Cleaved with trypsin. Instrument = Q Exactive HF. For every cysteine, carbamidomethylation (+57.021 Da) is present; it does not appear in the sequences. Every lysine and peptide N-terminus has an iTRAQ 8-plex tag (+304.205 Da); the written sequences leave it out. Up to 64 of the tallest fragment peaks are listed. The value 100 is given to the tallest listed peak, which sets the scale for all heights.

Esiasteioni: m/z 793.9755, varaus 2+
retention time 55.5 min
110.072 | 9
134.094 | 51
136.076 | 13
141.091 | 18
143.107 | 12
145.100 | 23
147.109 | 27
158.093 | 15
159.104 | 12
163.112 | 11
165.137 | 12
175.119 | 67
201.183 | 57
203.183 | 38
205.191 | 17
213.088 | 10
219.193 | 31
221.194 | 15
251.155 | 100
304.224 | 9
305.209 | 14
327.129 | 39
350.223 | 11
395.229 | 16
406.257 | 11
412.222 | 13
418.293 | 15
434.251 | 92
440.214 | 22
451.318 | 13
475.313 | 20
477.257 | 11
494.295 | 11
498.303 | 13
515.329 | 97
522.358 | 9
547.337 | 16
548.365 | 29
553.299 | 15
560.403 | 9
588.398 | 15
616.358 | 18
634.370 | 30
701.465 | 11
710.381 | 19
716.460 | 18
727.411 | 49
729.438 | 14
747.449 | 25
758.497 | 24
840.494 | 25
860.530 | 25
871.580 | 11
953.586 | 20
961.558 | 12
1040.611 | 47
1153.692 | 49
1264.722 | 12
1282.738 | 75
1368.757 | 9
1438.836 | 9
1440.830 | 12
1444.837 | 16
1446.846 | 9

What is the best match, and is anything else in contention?
- EISLLPDNLLR | 99%

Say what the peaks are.
175.119 is y1+ | 515.329 is y4+ | 727.411 is y6+ | 840.494 is y7+ | 953.586 is y8+ | 1040.611 is y9+ | 1153.692 is y10+ | 434.251 is b1+ | 547.337 is b2+ | 634.370 is b3+ | 747.449 is b4+ | 860.530 is b5+ | 158.093 is y1-NH3+ | 498.303 is y4-NH3+ | 710.381 is y6-NH3+ | 616.358 is b3-H2O+ | 729.438 is b4-H2O+ | 1282.738 is b9-NH3+ | 406.257 is a1+ | 213.088 is internal-PD | 327.129 is internal-PDN | 440.214 is internal-LPDN | 553.299 is internal-PDNLL | 305.209 is cleaved tag